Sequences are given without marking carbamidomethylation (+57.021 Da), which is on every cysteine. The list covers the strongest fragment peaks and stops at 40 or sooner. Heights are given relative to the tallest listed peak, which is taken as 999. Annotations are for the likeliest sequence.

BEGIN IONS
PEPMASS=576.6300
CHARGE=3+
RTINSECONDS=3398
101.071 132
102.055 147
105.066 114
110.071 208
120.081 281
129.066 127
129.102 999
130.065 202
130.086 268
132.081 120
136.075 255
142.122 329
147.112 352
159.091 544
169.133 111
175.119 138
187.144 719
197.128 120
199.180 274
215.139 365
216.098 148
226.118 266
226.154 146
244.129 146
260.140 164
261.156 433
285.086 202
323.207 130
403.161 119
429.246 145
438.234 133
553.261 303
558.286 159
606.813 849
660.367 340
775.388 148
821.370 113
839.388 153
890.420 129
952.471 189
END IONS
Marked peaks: y1 147.112, y2 261.156, y7 660.367, y8 775.388, y9 890.420, y11^2 558.286, y12^2 606.813, b2 215.139, y1-18 129.102, y1-17 130.086, y2-17 244.129, b2-18 197.128, a2 187.144, internal-GA-28 101.071, internal-GA 129.066, internal-PK 226.154, internal-PPK 323.207, internal-TWD 403.161, internal-DPPK 438.234, internal-PPKDN[+0.9840] 553.261, Imm-W 159.091
Ranked matches:
1. ITWDPPKDN[+0.9840]GGATINK, probability 90%
Formula: C76H118N20O26; Theoretical neutral mass: 1726.8526 Da; Organism: Homo sapiens; Measured neutral mass: 1726.868 Da; Residues the ladder does not order: I1-T2, W3-D4, P6-K7, G10-I14

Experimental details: Taxon: Homo sapiens. Sample details: strain: primary human umbilical vein endothelial cells (HUVEC); material: cells; extract: nuclear protein fraction; treatment: untreated control; method: Q Exactive, data-dependent label-free. Proteolysis was carried out with trypsin. The technique used to fragment the peptides was HCD.